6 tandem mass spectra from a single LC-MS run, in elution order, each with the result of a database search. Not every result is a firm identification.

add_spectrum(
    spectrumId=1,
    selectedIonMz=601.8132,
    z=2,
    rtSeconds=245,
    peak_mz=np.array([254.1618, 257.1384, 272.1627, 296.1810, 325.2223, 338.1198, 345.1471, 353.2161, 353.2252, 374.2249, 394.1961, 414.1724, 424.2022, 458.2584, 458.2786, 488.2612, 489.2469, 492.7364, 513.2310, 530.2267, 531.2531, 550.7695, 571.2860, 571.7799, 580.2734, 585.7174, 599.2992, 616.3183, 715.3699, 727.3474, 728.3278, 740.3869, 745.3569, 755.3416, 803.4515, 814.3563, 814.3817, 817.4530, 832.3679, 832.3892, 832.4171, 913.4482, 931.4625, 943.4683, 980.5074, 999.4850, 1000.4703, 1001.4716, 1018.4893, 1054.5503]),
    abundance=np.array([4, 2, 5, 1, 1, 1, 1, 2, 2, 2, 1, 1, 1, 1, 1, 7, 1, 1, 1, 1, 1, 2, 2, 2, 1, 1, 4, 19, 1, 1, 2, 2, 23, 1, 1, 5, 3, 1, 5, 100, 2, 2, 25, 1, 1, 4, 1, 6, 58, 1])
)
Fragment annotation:
272.1627	b3
353.2161	b4-H2O
458.2584	b5
488.2612	y4
599.2992	y5-NH3
616.3183	y5
715.3699	b7
727.3474	y6-H2O
728.3278	y6-NH3
745.3569	y6
814.3817	y7-H2O
832.3892	y7
913.4482	y8-H2O
931.4625	y8
1000.4703	y9-H2O
1001.4716	y9-NH3
1018.4893	y9
Peptide matches:
1. ALSVSEQNAQR - 0.99
Theoretical neutral mass: 1201.6051 Da
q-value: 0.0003
Measured neutral mass: 1201.612 Da

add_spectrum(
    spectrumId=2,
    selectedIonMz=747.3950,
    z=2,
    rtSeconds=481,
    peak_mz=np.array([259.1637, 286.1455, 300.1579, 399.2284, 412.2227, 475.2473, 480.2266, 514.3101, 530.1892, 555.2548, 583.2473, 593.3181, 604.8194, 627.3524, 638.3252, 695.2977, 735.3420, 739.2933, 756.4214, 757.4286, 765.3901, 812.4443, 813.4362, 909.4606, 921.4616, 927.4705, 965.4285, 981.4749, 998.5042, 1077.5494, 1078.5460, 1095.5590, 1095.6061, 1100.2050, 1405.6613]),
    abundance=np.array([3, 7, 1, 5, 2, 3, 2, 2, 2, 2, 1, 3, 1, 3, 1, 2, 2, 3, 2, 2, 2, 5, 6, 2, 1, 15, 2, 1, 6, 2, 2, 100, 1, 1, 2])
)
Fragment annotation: none made
Peptide matches: unassigned
Measured neutral mass: 1492.775 Da

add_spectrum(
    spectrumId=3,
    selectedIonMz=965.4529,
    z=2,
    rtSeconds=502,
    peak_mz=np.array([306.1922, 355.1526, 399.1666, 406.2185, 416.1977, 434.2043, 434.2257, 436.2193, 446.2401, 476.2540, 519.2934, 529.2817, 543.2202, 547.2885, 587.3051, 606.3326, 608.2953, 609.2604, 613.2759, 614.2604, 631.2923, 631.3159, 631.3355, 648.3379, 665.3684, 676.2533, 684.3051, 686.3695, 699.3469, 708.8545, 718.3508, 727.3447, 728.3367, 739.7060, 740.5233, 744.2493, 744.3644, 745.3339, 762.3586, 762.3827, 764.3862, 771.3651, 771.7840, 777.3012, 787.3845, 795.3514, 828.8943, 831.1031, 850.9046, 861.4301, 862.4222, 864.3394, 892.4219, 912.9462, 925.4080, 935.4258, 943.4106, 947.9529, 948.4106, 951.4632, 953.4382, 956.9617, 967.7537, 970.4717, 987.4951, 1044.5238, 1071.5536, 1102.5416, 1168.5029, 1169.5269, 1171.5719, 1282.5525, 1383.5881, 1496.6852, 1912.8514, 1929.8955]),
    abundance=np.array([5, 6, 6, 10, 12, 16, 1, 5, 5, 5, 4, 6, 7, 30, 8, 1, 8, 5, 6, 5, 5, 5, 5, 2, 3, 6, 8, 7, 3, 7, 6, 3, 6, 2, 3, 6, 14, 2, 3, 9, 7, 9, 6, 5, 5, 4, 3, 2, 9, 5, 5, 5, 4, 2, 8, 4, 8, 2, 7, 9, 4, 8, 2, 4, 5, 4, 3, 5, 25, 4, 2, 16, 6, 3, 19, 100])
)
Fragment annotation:
416.1977	b4-H2O
434.2043	b4
519.2934	a5
529.2817	b5-H2O
547.2885	b5
608.2953	y6
631.3159	b6-NH3
648.3379	b6
744.3644	b7-H2O
762.3827	b7
771.3651	y7
925.4080	y9-H2O
943.4106	y9
970.4717	b9-NH3
987.4951	b9
1044.5238	b10
1168.5029	y11
1282.5525	y12
1383.5881	y13
1496.6852	y14
1929.8955	prec
Peptide matches:
1. FNTAITNPQGDYDTSTGK - 0.90
Theoretical neutral mass: 1928.8752 Da
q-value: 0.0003
Measured neutral mass: 1928.891 Da

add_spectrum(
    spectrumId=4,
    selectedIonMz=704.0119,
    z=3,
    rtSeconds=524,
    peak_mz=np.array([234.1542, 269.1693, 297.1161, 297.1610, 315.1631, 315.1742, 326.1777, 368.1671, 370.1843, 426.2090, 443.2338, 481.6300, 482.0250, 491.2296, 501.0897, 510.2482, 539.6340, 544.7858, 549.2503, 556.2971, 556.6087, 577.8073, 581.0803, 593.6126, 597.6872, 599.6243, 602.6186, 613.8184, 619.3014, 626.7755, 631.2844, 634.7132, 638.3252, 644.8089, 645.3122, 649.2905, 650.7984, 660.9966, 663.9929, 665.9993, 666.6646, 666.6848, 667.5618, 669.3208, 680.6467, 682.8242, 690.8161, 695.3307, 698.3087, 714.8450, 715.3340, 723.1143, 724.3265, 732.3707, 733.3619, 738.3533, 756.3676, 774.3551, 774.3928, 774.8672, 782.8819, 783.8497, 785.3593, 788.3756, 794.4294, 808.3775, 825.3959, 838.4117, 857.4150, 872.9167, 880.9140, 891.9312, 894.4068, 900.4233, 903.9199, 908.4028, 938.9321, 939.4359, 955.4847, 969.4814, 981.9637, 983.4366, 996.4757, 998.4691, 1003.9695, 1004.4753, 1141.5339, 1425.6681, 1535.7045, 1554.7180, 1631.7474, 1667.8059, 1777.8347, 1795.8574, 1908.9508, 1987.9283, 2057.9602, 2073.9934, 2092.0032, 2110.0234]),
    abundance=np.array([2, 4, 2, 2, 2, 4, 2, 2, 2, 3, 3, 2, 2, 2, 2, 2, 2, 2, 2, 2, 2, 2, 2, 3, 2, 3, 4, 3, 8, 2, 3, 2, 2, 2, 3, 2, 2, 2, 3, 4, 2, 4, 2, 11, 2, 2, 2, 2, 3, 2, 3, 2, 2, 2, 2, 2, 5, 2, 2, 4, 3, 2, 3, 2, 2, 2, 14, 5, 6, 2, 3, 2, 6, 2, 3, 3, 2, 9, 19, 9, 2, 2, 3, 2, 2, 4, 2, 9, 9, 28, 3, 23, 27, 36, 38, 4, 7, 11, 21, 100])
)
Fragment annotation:
297.1610	b3-H2O
315.1631	b3
619.3014	y6
644.8089	y11 2+
645.3122	y11 2+ iso1
665.9993	y17 3+
669.3208	b11-NH3 2+
738.3533	y7-H2O
756.3676	y7
774.8672	b13 2+
825.3959	y14-H2O 2+
857.4150	y8
894.4068	b15-H2O 2+
938.9321	b16 2+
969.4814	b8
998.4691	y17 2+
1141.5339	y10
1425.6681	y12
1554.7180	y13
1667.8059	y14
1777.8347	y15-H2O
1795.8574	y15
1908.9508	y16
2110.0234	prec
Peptide matches:
1. NSLQIEHFFHTHGEQASK - 0.99
Theoretical neutral mass: 2109.0028 Da
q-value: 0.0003
Measured neutral mass: 2109.014 Da

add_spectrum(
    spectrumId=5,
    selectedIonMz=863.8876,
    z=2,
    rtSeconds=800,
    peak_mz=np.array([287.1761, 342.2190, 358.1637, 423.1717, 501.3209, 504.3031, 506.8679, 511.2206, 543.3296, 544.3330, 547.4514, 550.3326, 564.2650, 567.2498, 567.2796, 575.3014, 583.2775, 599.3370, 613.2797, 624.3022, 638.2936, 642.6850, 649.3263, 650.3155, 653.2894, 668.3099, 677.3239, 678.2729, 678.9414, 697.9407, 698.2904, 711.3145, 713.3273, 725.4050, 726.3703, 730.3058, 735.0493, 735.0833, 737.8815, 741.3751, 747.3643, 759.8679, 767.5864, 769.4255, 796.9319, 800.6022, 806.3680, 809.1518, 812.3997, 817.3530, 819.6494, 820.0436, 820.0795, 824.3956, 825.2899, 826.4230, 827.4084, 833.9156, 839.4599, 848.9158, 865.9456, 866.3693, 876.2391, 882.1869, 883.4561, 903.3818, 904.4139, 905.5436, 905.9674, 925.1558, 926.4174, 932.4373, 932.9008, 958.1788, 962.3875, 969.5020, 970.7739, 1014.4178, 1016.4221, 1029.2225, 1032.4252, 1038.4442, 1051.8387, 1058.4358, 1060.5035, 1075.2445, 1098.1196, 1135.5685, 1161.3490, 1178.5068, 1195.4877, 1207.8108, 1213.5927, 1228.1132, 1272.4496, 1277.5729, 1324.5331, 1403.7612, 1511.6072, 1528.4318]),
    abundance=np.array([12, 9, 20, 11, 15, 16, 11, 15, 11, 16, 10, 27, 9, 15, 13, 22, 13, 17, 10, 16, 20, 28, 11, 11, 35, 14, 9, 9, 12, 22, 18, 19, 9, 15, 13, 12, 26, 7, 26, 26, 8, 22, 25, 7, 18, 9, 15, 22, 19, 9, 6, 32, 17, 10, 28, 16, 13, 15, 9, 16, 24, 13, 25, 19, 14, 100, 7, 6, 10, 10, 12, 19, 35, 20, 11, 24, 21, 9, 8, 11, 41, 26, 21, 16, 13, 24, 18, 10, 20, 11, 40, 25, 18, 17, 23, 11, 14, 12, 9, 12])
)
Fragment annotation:
653.2894	y5
677.3239	b6-H2O
698.2904	y11 2+
806.3680	b7-H2O
824.3956	b7
903.3818	y7
1014.4178	y8-H2O
1032.4252	y8
1195.4877	y9
1324.5331	y10
Peptide matches:
1. FALAEYESYSDFER - 0.90
Theoretical neutral mass: 1725.7522 Da
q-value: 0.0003
Measured neutral mass: 1725.761 Da

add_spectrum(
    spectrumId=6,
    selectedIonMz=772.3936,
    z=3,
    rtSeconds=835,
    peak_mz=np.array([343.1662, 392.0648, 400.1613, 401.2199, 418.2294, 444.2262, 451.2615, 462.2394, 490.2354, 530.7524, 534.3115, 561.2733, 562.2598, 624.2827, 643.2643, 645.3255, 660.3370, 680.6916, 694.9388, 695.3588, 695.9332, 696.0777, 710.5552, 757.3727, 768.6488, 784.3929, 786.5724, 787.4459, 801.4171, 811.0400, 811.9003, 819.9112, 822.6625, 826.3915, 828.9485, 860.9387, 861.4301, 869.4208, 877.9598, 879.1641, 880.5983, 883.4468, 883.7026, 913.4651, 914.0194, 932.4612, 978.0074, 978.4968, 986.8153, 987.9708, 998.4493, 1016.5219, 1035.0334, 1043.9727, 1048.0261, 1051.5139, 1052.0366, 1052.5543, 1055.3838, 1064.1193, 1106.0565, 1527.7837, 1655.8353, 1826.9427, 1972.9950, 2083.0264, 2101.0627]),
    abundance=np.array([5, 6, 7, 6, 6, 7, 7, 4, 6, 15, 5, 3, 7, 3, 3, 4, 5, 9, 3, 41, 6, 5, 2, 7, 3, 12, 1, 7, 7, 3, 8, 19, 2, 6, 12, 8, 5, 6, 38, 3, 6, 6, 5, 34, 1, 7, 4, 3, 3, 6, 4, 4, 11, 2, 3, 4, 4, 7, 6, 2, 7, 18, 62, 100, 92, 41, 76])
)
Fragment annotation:
343.1662	b3
400.1613	internal HFD
401.2199	y6 2+
462.2394	a4
490.2354	b4
561.2733	b5
660.3370	b6
784.3929	y6-NH3
801.4171	y6
819.9112	y13-NH3 2+
826.3915	b14 2+
869.4208	y14-NH3 2+
877.9598	y14 2+
913.4651	y15 2+
978.0074	y16-H2O 2+
978.4968	y16-NH3 2+
1527.7837	y12
1655.8353	y13
1972.9950	y16
2083.0264	y17-H2O
2101.0627	y17
Peptide matches:
1. DVQFAVQQVLQEEHFDARR - 0.90
Theoretical neutral mass: 2314.1454 Da
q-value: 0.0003
Measured neutral mass: 2314.159 Da

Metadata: The digest was prepared with trypsin.